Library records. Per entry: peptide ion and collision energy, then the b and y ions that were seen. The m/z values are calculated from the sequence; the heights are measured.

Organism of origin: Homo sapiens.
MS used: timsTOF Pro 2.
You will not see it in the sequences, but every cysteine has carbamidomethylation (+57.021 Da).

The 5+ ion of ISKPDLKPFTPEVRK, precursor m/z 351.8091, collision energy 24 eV
314.692=6% [y5^2]|402.282=100% [y3]|531.325=55% [y4]|541.298=37% [b5]|551.324=17% [y9^2]|
628.378=48% [y5]|729.425=41% [y6]|876.494=59% [y7]|973.547=30% [y8]

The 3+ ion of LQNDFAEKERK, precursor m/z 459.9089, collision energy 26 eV
432.257=49% [y3]|454.253=75% [y7^2]|511.767=100% [y8^2]|560.352=46% [y4]|568.788=95% [y9^2]|
616.307=70% [b10^2]|632.818=90% [y10^2]|689.394=18% [y5]|760.431=60% [y6]|907.500=52% [y7]|
1022.527=34% [y8]

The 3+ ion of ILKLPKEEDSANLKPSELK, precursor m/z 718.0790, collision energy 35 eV
260.197=55% [y2]|468.354=100% [b4]|573.324=31% [y5]|701.419=34% [y6]|842.941=84% [y15^2]|
899.483=92% [y16^2]|947.020=71% [b17^2]|963.531=51% [y17^2]|1003.562=42% [b18^2]|1066.614=57% [b9]|
1459.728=16% [y13]

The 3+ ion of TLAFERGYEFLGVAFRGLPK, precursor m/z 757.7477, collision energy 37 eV
244.166=100% [y2]|286.176=45% [b3]|414.271=53% [y4]|469.740=52% [b8^2]|472.787=58% [y9^2]|
529.329=53% [y10^2]|534.261=42% [b9^2]|570.372=30% [y5]|607.796=72% [b10^2]|664.338=52% [b11^2]|
692.848=73% [b12^2]|717.441=21% [y6]|742.383=41% [b13^2]|748.917=31% [y13^2]|788.478=26% [y7]|
855.478=40% [y15^2]|887.546=26% [y8]|919.999=67% [y16^2]|929.486=48% [b16^2]|944.568=79% [y9]|
957.997=70% [b17^2]|993.533=76% [y17^2]|1014.539=77% [b18^2]|1029.052=72% [y18^2]|1057.652=23% [y10]|
1063.065=47% [b19^2]|1067.516=26% [b9]|1085.594=44% [y19^2]|1204.720=6% [y11]|1214.584=22% [b10]|
1327.668=26% [b11]|1384.690=10% [b12]

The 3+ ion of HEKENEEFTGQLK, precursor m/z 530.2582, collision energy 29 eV
267.109=49% [b2]|445.277=53% [y4]|522.225=70% [b8^2]|524.246=100% [b4]|546.325=47% [y5]|
572.749=36% [b9^2]|638.289=56% [b5]|665.289=48% [b11^2]|693.393=73% [y6]|726.354=66% [y12^2]|
822.436=33% [y7]|896.374=37% [b7]|1201.512=55% [b10]

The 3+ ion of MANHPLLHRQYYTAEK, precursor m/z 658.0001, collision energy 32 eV
454.187=38% [b4]|529.767=71% [y8^2]|598.296=54% [y9^2]|654.838=92% [y10^2]|664.324=70% [b6]|
759.907=100% [y12^2]|762.880=59% [b12^2]|774.367=51% [y6]|777.408=42% [b7]|813.404=95% [b13^2]|
828.436=63% [y13^2]|848.922=62% [b14^2]|885.458=48% [y14^2]|913.444=72% [b15^2]|920.976=43% [y15^2]

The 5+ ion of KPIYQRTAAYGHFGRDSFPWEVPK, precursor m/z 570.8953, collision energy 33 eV
244.166=69% [y2]|343.234=84% [y3]|378.208=88% [y6^2]|472.277=38% [y4]|515.296=94% [b9^2]|
625.338=76% [b11^2]|658.356=100% [y5]|732.867=90% [y12^2]|755.409=47% [y6]|786.462=44% [b6]|
829.907=47% [y14^2]|902.477=42% [y7]|911.439=67% [y15^2]|974.992=29% [b17^2]|989.509=30% [y8]|
1048.527=35% [b18^2]|1249.669=42% [b11]

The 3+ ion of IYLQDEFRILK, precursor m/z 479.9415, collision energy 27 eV
260.197=85% [y2]|277.155=49% [b2]|338.729=82% [y5^2]|403.250=84% [y6^2]|524.793=53% [y8^2]|
529.382=59% [y4]|581.335=100% [y9^2]|662.867=67% [y10^2]|676.450=83% [y5]|805.493=54% [y6]|
920.520=47% [y7]|1048.579=41% [y8]|1065.536=41% [b8]|1161.663=24% [y9]|1178.620=37% [b9]

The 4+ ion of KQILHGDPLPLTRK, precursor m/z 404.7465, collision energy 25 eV
303.214=43% [y2]|307.703=44% [y5^2]|310.698=42% [b5^2]|339.208=37% [b6^2]|370.245=23% [b3]|
396.722=97% [b7^2]|404.262=44% [y3]|483.329=19% [b4]|517.346=61% [y4]|614.398=100% [y5]|
620.388=21% [b5]|727.482=31% [y6]|792.436=81% [b7]|824.535=16% [y7]|889.489=21% [b8]